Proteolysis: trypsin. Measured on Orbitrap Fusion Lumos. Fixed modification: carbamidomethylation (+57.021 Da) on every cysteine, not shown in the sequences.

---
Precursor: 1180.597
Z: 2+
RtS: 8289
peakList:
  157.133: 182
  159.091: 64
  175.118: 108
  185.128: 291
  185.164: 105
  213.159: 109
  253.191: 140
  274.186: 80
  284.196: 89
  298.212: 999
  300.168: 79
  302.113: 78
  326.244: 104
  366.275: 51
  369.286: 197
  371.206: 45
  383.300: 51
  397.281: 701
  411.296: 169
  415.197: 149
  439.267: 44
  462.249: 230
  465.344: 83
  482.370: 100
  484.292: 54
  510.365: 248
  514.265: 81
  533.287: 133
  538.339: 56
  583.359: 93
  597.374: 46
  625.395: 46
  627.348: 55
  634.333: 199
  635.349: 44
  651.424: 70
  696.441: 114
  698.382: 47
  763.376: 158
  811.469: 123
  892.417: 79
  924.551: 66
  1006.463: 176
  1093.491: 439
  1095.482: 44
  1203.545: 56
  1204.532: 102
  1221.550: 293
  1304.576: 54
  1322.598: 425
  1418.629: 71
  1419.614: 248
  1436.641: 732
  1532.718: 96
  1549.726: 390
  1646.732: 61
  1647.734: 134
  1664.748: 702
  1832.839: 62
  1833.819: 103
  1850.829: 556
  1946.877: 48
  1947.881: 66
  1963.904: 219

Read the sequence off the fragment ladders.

With m/z 1180.597 and charge 2+, the precursor has a neutral mass of 2359.179 Da.

y series, C-terminal end first, starting from the mass of water plus a proton (19.018):
y1 175.118: +156.100 = R
y2 274.186: +99.068 = V
y4 462.249: +188.063 = possibly G + M, or S + T (order not shown)
y5 533.287: +71.038 = A
y6 634.333: +101.046 = T
y7 763.376: +129.043 = E
y8 892.417: +129.041 = E
y9 1006.463: +114.046 = N
y10 1093.491: +87.028 = S
y11 1221.550: +128.059 = Q
y12 1322.598: +101.048 = T
y13 1436.641: +114.043 = N
y14 1549.726: +113.085 = L/I
y15 1664.748: +115.022 = D
y16 1850.829: +186.081 = W
y17 1963.904: +113.075 = L/I
Between the last y ion and the whole peptide (MH+): 396.28 = a gap, left open

The b ions, taken from the N-terminus, build up from a proton (1.007):
b2 185.128: +184.121 = possibly A + L/I (order not shown)
b3 298.212: +113.084 = L/I
b4 397.281: +99.069 = V
b5 510.365: +113.084 = L/I
b6 696.441: +186.076 = W
b7 811.469: +115.028 = D
b8 924.551: +113.082 = L/I

Sequence with mass gaps: <184.121>LVLWDLNTQSNEETA<188.063>VR. Mass does not tell L from I, so L stands for either.

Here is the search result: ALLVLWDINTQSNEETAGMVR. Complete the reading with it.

AL weighs 184.121, for the gap of 184.121.
GM weighs 188.062, for the gap of 188.063.
The whole peptide comes to 2359.184 Da, against 2359.179 measured.

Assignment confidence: very strong, 99%
Fragment ions: 175.118: y1, 274.186: y2, 462.249: y4, 533.287: y5, 634.333: y6, 763.376: y7, 892.417: y8, 1006.463: y9, 1093.491: y10, 1221.550: y11, 1322.598: y12, 1436.641: y13, 1549.726: y14, 1664.748: y15, 1850.829: y16, 1963.904: y17, 185.128: b2, 298.212: b3, 397.281: b4, 510.365: b5, 696.441: b6, 811.469: b7, 924.551: b8, 1203.545: y11-H2O, 1204.532: y11-NH3, 1304.576: y12-H2O, 1418.629: y13-H2O, 1419.614: y13-NH3, 1646.732: y15-H2O, 1647.734: y15-NH3, 1946.877: y17-NH3, 157.133: a2, 369.286: a4, 482.370: a5, 185.164: int(LV-CO), 213.159: int(LV), 300.168: int(LW), 302.113: int(WD), 326.244: int(LLV), 415.197: int(LWD), 514.265: int(VLWD), 159.091: immonium W, 1947.881: y17-NH3+i